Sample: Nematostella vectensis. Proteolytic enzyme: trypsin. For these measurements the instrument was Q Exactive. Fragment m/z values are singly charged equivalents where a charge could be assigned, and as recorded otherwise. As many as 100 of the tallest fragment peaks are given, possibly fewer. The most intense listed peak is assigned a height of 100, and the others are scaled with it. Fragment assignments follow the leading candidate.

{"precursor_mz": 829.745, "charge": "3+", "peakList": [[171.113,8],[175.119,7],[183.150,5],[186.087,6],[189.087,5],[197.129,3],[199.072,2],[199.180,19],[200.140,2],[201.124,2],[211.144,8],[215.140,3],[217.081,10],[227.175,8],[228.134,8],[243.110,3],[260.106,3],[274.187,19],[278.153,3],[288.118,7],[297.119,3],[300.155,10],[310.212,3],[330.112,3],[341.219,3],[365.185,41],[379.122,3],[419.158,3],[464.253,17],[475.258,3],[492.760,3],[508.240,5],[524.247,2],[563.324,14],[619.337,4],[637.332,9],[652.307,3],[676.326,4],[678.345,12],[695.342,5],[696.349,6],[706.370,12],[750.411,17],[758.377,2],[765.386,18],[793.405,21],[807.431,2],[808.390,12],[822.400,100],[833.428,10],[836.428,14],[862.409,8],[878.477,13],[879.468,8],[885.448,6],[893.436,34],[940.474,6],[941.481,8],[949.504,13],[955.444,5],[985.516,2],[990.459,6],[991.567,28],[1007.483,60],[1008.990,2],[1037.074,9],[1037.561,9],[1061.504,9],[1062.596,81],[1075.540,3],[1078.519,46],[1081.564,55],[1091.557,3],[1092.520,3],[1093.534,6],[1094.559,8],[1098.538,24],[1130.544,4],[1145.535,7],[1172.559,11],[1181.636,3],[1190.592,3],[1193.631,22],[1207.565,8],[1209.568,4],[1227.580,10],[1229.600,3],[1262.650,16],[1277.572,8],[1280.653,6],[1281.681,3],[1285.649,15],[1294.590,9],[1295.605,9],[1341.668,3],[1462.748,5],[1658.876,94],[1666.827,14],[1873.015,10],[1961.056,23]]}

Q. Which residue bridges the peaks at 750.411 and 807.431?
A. The distance between the peaks is 57.020, which fits the residue mass of glycine (G), 57.021.

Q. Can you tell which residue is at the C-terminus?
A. Lysine, i.e. K.

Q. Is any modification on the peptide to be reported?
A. No reportable modification.

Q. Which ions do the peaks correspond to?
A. 278.153: y2; 365.185: y3; 464.253: y4; 563.324: y5; 678.345: y6; 765.386: y7; 822.400: y8; 893.436: y9; 1007.483: y10; 1078.519: y11; 1207.565: y12; 1294.590: y13; 227.175: b2; 637.332: b6; 750.411: b7; 807.431: b8; 878.477: b9; 991.567: b10; 1062.596: b11; 1193.631: b12; 1280.653: b13; 833.428: b17++; 990.459: y10-NH3; 1061.504: y11-NH3; 1277.572: y13-NH3; 1262.650: b13-H2O; 696.349: b14-H2O++; 1462.748: b15-H2O; 199.180: a2; 171.113: int(IG); 186.087: int(AN); 189.087: int(SE-CO); 199.072: int(SE-H2O); 201.124: int(LS); 217.081: int(SE); 243.110: int(NAG); 288.118: int(SEA); 419.158: int(AMSE); 1295.605: y13 iso1

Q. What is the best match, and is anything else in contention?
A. LLSGEHIGALAMSEANAGSDVVSMK (0.99)

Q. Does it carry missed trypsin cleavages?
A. Count: 0.

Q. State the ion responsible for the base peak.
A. The ion observed at m/z 822.400 is y8. It represents the last 8 residues (GSDVVSMK), charge 1+.

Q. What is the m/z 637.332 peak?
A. The ion at m/z 637.332 is b6, corresponding to the first 6 residues (LLSGEH), charge 1+.